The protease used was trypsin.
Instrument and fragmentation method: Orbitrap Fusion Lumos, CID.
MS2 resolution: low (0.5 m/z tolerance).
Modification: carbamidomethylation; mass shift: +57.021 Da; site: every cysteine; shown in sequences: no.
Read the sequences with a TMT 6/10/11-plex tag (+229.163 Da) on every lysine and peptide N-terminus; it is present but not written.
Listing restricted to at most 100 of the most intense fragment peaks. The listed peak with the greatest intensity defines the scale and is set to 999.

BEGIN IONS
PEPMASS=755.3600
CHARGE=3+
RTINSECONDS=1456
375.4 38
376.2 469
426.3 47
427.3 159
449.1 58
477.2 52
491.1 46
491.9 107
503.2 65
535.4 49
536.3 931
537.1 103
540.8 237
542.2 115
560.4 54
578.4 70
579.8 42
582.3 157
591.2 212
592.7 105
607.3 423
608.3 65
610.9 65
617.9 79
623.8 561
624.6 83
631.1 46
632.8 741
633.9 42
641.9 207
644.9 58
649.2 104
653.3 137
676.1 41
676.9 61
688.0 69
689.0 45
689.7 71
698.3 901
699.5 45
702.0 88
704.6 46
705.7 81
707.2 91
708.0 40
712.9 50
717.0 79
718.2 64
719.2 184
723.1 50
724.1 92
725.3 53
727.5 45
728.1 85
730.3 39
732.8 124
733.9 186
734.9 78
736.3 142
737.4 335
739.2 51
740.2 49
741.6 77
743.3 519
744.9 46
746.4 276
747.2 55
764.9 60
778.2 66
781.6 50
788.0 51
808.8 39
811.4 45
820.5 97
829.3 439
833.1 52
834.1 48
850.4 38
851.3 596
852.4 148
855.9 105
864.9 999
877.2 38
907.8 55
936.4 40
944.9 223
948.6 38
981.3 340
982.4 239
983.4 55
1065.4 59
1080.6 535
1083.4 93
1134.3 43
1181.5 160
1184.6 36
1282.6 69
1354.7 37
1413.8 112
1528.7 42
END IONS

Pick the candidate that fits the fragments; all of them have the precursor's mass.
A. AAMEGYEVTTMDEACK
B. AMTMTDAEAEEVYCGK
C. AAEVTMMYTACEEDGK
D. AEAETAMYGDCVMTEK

A fits best. The number of matched b and y ions is 23 for A, 7 for B, 5 for C and 3 for D.

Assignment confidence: secure, 99%
Fragment annotation:
- 376.2: y1
- 491.9: y6^2+
- 503.2: b3
- 536.3: y2
- 537.1: y2 iso1
- 540.8: b8^2+
- 542.2: y7^2+
- 582.3: b9-H2O^2+
- 591.2: b9^2+
- 592.7: y8^2+
- 607.3: y3
- 608.3: y3 iso1
- 632.8: b10-H2O^2+
- 641.9: b10^2+
- 707.2: b11^2+ or y10^2+
- 736.3: y4
- 764.9: b12^2+
- 820.5: b13-H2O^2+
- 829.3: b13^2+
- 851.3: y5
- 855.9: b14-H2O^2+
- 864.9: b14^2+
- 944.9: b15^2+
- 981.3: b7
- 1080.6: b8
- 1083.4: y7
- 1181.5: b9
- 1184.6: y8
- 1282.6: b10
- 1413.8: b11
- 1528.7: b12